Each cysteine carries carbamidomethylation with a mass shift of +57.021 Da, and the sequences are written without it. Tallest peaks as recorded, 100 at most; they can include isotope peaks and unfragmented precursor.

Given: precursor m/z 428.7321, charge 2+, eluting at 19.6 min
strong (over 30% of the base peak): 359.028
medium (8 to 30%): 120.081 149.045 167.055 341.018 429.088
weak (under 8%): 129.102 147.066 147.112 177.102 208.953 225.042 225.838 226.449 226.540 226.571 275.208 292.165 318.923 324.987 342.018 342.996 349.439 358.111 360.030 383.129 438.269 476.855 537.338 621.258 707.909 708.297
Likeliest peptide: DGFVYKK, probability 90%
Elemental formula: C41H61N9O11
Calculated monoisotopic mass: 855.4491 Da
Intensity explained: 8%
Species: Fervidobacterium gondwanense
Neutral mass: 855.450 Da
Stretches of unproven order: D1-F3
Fragment annotation: y1 = 147.112, y2 = 275.208, y3 = 438.269, y4 = 537.338, y1-H2O = 129.102, imm F = 120.081

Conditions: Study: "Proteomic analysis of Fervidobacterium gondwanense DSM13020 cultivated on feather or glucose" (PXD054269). The sample derives from Fervidobacterium gondwanense DSM 13020. Experimental condition: strain: DSM 13020; genome: CP126501. enzyme=trypsin. Measurements were performed with Orbitrap Exploris 480 as the instrument.